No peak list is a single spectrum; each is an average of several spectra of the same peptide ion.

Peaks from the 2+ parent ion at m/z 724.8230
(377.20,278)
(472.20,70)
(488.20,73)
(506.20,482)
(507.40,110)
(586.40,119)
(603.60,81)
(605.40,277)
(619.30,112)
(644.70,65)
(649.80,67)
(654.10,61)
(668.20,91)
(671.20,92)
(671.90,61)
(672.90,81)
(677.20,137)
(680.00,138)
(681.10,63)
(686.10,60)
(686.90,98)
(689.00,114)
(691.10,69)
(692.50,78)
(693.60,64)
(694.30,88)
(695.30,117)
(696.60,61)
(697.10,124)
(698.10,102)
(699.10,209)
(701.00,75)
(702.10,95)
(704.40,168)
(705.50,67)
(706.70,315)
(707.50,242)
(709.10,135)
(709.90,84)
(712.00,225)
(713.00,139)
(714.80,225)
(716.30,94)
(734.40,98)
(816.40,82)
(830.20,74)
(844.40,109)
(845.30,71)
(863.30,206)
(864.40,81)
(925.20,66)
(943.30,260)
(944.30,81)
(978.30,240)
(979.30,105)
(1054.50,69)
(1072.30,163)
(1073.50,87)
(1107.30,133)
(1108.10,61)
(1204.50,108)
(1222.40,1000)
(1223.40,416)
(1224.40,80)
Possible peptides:
* IIDEDEEVESDR	0.99
Formula: C58H93N15O28 | Monoisotopic mass: 1447.6314 Da | Explained intensity: 51% | Cleavages seen: 9 of 11 | Taxon: Rattus norvegicus | Stretches of unproven order: S10-R12
Assignments: 1222.40 (y10) | 506.20 (y4) | 1223.40 (y10 13C) | 377.20 (y3) | 605.40 (y5) | 943.30 (b8) | 978.30 (y8) | 863.30 (y7) | 1072.30 (b9) | 1107.30 (y9) | 697.10 (b6-H2O) | 586.40 (b5) | 507.40 (y4 13C) | 844.40 (b7) | 979.30 (y8 13C) | 734.40 (y6) | 668.20 (y11(2+)) | 1073.50 (b9 13C) | 864.40 (y7 13C) | 944.30 (b8 13C) | 488.20 (y4-H2O) | 1054.50 (b9-H2O) | 925.20 (b8-H2O)

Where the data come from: organism=Rattus norvegicus. Fragmented using CID. Fragments were measured at unit resolution, so match them within 0.5 m/z.